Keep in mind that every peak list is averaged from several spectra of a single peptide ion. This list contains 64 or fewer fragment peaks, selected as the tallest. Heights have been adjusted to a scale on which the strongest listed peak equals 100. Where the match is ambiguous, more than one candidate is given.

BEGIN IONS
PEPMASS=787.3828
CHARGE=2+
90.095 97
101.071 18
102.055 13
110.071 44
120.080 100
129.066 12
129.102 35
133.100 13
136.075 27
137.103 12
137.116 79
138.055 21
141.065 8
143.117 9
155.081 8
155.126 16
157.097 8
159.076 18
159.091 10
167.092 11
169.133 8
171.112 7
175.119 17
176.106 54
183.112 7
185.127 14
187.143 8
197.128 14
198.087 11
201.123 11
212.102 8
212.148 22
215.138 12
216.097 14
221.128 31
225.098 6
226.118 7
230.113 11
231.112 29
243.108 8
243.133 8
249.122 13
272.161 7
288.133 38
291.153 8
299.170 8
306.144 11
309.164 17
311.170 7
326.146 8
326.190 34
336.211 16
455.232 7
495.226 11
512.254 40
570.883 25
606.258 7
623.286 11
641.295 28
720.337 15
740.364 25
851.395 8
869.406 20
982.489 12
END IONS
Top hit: FTGANTLEVEGENGK[Label:13C(6)15N(2)] (confidence 99%)
Mods: a heavy SILAC label on K15; Calculated monoisotopic mass: 1572.7511 Da; Matched intensity: 48%; Cleavages seen: 11 of 14; Protein match: Dihydrolipoyl dehydrogenase (lpdA, P0A9P0); Taxon: Escherichia coli
Labelled peaks:
| m/z | ion |
|---|---|
| 102.055 | Imm-E |
| 120.080 | Imm-F |
| 137.116 | y1-H2O |
| 155.126 | y1 |
| 212.102 | internal TGA-H2O |
| 212.148 | y2 |
| 221.128 | a2 |
| 230.113 | internal TGA |
| 231.112 | b2-H2O |
| 243.108 | internal GAN |
| 249.122 | b2 |
| 288.133 | b3-H2O |
| 306.144 | b3 |
| 309.164 | y3-NH3 |
| 326.190 | y3 |
| 455.232 | y4 |
| 495.226 | y5-NH3 |
| 512.254 | y5 |
| 623.286 | y6-H2O |
| 641.295 | y6 |
| 740.364 | y7 |
| 851.395 | y8-H2O |
| 869.406 | y8 |
| 982.489 | y9 |

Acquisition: In terms of species, the sample is from Escherichia coli. The experiment used HCD for fragmentation.